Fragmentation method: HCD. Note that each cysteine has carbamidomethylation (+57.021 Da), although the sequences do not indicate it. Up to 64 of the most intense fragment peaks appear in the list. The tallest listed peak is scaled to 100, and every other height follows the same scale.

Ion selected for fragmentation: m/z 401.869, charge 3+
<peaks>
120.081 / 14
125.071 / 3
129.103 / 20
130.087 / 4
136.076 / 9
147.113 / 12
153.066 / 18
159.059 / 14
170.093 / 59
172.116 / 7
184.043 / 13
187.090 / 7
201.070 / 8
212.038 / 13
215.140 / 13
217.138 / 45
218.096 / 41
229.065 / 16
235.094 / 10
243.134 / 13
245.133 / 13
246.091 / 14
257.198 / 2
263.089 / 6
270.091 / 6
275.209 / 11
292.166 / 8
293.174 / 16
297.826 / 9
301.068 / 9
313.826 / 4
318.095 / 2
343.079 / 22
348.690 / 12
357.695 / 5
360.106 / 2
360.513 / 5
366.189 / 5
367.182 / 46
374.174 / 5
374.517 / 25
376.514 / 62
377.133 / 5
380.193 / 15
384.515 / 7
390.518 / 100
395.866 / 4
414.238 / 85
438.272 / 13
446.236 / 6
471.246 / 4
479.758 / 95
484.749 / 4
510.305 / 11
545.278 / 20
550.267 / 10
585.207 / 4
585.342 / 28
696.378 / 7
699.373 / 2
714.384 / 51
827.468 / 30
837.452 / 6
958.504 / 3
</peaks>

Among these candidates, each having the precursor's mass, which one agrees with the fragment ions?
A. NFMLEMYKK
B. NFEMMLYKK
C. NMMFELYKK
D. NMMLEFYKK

Answer: D, NMMLEFYKK.

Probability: 99%
Fragment matches:
120.081,imm. F
129.103,y1-H2O
130.087,y1-NH3
136.076,imm. Y
147.113,y1
215.140,int. LE-CO
217.138,int. ML-CO
218.096,a2
229.065,b2-NH3
235.094,int. MM-CO
243.134,int. LE
245.133,int. ML
246.091,b2
257.198,y2-H2O
263.089,int. MM
275.209,y2
292.166,int. YK
293.174,y4(2+)
348.690,y5-H2O(2+)
357.695,y5(2+)
360.106,b3-NH3
374.174,int. MLE
377.133,b3
395.866,p-H2O(3+)
414.238,y6(2+)
438.272,y3
471.246,y7-NH3(2+)
479.758,y7(2+)
545.278,y8(2+)
585.342,y4
696.378,y5-H2O
714.384,y5
827.468,y6
958.504,y7